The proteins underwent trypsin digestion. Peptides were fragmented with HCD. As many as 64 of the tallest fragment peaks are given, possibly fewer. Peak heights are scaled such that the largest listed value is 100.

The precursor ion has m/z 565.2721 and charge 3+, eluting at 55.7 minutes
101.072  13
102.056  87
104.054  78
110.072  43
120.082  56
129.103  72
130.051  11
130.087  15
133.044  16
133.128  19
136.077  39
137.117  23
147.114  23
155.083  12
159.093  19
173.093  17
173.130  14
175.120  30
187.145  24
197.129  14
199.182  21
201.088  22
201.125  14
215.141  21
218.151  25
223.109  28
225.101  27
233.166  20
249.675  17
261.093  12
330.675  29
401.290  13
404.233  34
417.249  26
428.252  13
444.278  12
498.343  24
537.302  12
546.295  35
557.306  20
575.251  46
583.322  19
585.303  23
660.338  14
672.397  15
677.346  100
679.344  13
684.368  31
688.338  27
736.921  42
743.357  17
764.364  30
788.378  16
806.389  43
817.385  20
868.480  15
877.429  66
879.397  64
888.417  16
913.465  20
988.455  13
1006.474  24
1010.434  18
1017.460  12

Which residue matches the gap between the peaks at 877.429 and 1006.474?
The two peaks differ by 129.045; this matches glutamate (E), residue mass 129.043.

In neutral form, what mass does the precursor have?
A neutral mass of 1692.794 Da follows from (m/z − 1.00728) × 3.

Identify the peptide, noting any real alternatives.
MEKGEIEAELC(cam)WAK
How sure: 0.99

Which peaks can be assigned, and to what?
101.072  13 [n/a]
102.056  87 [immonium E]
104.054  78 [immonium M]
110.072  43 [n/a]
120.082  56 [n/a]
129.103  72 [y1-H2O]
130.051  11 [n/a]
130.087  15 [y1-NH3]
133.044  16 [immonium C(cam)]
133.128  19 [n/a]
136.077  39 [n/a]
137.117  23 [n/a]
147.114  23 [y1]
155.083  12 [n/a]
159.093  19 [immonium W]
173.093  17 [n/a]
173.130  14 [n/a]
175.120  30 [n/a]
187.145  24 [n/a]
197.129  14 [n/a]
199.182  21 [n/a]
201.088  22 [n/a]
201.125  14 [y2-NH3]
215.141  21 [n/a]
218.151  25 [y2]
223.109  28 [n/a]
225.101  27 [n/a]
233.166  20 [n/a]
249.675  17 [n/a]
261.093  12 [b2]
330.675  29 [n/a]
401.290  13 [n/a]
404.233  34 [y3]
417.249  26 [n/a]
428.252  13 [internal KGEI]
444.278  12 [n/a]
498.343  24 [n/a]
537.302  12 [n/a]
546.295  35 [n/a]
557.306  20 [n/a]
575.251  46 [b5]
583.322  19 [n/a]
585.303  23 [n/a]
660.338  14 [a6]
672.397  15 [n/a]
677.346  100 [y5]
679.344  13 [n/a]
684.368  31 [n/a]
688.338  27 [b6]
736.921  42 [n/a]
743.357  17 [n/a]
764.364  30 [n/a]
788.378  16 [y6-H2O]
806.389  43 [y6]
817.385  20 [b7]
868.480  15 [n/a]
877.429  66 [y7]
879.397  64 [n/a]
888.417  16 [b8]
913.465  20 [n/a]
988.455  13 [y8-H2O]
1006.474  24 [y8]
1010.434  18 [n/a]
1017.460  12 [b9]